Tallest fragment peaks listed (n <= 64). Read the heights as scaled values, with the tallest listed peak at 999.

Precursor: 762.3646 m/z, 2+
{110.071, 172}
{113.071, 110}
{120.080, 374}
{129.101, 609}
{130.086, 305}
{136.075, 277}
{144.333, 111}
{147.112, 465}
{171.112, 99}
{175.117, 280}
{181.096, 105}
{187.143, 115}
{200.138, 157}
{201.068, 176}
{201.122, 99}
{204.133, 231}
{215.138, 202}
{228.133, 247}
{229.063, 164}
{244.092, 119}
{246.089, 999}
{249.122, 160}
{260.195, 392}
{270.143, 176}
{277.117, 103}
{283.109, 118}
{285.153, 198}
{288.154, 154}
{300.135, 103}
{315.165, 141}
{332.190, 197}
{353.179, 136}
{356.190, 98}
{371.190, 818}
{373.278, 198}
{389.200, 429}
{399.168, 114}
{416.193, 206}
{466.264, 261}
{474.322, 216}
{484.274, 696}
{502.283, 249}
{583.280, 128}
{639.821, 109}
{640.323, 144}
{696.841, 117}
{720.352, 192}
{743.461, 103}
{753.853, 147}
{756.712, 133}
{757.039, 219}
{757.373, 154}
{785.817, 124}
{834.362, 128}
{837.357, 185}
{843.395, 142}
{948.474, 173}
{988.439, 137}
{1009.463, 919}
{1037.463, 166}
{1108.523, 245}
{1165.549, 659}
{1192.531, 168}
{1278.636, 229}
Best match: MNLGVGAYRDDQGK
Posterior probability: 0.99
Mods: none | Chemical formula: C63H102N20O22S | Monoisotopic mass: 1522.7198 Da | Mass error: -3.4 ppm | Explained intensity: 46% | Bond coverage: 8 of 13 | Source protein: Aspartate aminotransferase (GOT2, A0A671UCE4) | Location: 58-71
Annotated peaks: 246.089 b(2), 1009.463 y(9), 1165.549 y(11), 129.101 y(1)-18, 147.112 y(1), 130.086 y(1)-17, 136.075 imm. Y, 228.133 internal-VGA, 1108.523 y(10), 204.133 y(2), 1278.636 y(12), 416.193 b(4), 285.153 internal-NLG, 332.190 y(3), 1192.531 b(11), 229.063 b(2)-17, 753.853 prec-17^2, 640.323 y(12)^2 13C, 315.165 y(3)-17, 583.280 y(11)^2, 696.841 y(13)^2, 399.168 b(4)-17, 639.821 y(12)^2

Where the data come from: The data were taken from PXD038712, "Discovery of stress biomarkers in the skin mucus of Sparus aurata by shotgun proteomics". The sample originates from Sparus aurata. Sample conditions: material: skin mucus; treatment: hypoxia. Protease: trypsin. Spectra were acquired on Q Exactive.